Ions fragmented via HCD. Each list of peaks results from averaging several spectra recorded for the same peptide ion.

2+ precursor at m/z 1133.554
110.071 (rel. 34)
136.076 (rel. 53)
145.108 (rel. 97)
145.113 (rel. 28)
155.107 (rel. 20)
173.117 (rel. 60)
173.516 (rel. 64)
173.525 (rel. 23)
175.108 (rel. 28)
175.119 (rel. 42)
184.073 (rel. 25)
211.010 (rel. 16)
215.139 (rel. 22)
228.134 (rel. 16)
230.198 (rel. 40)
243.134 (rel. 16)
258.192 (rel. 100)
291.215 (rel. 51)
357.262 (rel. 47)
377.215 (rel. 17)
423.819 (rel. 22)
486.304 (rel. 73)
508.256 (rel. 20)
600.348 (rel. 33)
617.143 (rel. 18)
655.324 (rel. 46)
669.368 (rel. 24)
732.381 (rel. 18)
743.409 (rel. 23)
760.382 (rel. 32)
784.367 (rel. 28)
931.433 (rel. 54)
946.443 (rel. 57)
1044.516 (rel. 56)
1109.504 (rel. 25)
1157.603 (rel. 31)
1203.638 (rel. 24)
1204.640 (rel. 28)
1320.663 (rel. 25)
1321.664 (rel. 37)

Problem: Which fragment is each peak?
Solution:
m/z 136.08: Y immonium
m/z 145.11: whole tag
m/z 175.12: y1
m/z 230.20: a1
m/z 258.19: b1
m/z 357.26: b2
m/z 377.22: y3
m/z 486.30: b3
m/z 508.26: y4
m/z 600.35: b4
m/z 655.32: y5
m/z 732.38: a5
m/z 760.38: b5
m/z 784.37: y6
m/z 931.43: y7
m/z 946.44: b7
m/z 1044.52: y8
m/z 1109.50: b8
m/z 1157.60: y9
m/z 1320.66: y10
m/z 1321.66: y10 iso1

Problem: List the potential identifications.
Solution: [+144.1021]-IVENC[+57.0215]ADYIIFEFMTTR
Probability correct: 0.99

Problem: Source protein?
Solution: Uncharacterized protein PF3D7_1446700 (PF14_0444, Q8IL06), residues 283 to 299.

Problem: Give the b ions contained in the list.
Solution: b1, b2, b3, b4, b5, b7 and b8.

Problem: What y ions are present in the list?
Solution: y1, y3, y4, y5, y6, y7, y8, y9 and y10.

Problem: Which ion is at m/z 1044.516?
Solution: Ion: y8. m/z: 1044.516. Corresponds to the last 8 residues (IFEFMTTR), charge 1+.